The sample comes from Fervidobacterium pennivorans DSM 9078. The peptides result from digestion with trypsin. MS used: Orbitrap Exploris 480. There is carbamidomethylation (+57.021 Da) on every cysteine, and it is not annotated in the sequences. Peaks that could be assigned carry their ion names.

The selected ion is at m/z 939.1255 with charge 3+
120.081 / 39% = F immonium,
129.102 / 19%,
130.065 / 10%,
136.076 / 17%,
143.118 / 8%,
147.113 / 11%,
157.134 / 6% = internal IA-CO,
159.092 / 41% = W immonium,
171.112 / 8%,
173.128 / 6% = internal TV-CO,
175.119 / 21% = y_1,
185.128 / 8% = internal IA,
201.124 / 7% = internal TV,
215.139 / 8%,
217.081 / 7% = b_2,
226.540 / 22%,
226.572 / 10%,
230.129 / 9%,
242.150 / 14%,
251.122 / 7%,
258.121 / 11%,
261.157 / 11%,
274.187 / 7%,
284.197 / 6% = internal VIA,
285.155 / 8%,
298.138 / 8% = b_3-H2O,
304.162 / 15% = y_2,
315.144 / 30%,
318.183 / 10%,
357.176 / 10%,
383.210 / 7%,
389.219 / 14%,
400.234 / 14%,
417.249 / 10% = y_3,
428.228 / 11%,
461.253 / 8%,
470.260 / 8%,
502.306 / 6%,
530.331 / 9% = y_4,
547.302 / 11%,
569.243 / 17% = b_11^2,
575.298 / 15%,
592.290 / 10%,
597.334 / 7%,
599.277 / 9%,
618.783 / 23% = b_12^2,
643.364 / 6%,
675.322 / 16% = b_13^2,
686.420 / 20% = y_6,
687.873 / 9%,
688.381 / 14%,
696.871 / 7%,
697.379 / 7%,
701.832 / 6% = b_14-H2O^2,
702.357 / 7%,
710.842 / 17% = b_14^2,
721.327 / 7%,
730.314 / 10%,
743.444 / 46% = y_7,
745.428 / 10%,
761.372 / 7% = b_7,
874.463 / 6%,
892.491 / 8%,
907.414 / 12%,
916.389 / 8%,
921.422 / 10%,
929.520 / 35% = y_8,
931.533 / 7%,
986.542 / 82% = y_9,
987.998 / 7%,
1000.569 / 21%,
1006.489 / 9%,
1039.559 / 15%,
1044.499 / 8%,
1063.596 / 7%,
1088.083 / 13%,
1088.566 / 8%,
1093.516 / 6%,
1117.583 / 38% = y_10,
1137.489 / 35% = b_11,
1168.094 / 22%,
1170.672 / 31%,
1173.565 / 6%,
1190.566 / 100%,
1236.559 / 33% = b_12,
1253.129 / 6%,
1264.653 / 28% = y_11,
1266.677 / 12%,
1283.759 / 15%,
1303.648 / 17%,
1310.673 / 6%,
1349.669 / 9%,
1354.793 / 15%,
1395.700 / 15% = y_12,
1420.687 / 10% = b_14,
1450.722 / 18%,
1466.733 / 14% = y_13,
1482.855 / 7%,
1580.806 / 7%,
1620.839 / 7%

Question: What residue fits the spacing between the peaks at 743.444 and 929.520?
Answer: The separation is 186.076, consistent with tryptophan (W) at residue mass 186.079.

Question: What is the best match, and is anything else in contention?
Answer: DTVSKETSSSDVIAMFMGWGGVLIER (high, 99%)

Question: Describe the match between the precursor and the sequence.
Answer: Theory gives m/z 939.1262; the error is then -0.8 ppm.